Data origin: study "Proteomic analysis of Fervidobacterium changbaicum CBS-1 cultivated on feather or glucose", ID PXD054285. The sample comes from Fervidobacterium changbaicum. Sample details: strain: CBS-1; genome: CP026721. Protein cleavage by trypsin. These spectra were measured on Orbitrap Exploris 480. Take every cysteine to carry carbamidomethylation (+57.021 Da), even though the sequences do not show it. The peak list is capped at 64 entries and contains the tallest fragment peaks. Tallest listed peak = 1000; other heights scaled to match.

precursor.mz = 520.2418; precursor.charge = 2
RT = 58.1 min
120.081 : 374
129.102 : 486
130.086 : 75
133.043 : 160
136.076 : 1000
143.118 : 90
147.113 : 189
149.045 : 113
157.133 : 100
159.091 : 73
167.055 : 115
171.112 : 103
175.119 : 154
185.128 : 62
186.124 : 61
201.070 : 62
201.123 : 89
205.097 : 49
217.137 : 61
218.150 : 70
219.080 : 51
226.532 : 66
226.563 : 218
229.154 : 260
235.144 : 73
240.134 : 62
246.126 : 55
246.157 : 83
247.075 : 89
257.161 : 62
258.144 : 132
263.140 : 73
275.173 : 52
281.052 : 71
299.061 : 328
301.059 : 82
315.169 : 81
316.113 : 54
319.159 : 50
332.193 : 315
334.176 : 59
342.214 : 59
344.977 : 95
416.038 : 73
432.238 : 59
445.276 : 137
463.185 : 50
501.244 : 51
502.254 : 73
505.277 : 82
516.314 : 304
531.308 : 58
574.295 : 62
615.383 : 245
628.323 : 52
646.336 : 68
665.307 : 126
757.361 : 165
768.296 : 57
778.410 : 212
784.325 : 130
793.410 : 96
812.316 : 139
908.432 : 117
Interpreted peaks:
  147.113 y1 +K
  218.150 y2 +A
  531.308 y5 +EAL
  646.336 y6 +D
  793.410 y7 +F
  908.432 y8 +D
  247.075 b2 +MD
  129.102 y1-H2O
  130.086 y1-NH3
  201.123 y2-NH3
  628.323 y6-H2O
  219.080 a2
  120.081 immonium F
Ranked matches:
1. MDFDEALAK, almost certain
Formula: C45H70N10O16S
Bond coverage: 6 of 8
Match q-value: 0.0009
Protein match: Phospho-sugar mutase (CBS1_03985, A0ABX5QRM6)
Organism: Fervidobacterium changbaicum
Observed mass: 1038.469 Da
Likely interfering peptide: GKGVYCIYVAIGQK, charge 3, m/z 519.28; its peaks: b2 186.124, y2 275.173, y3 332.193, b4 342.214, y4 445.276, b5 505.277, y5 516.314, y6 615.383, b6 665.307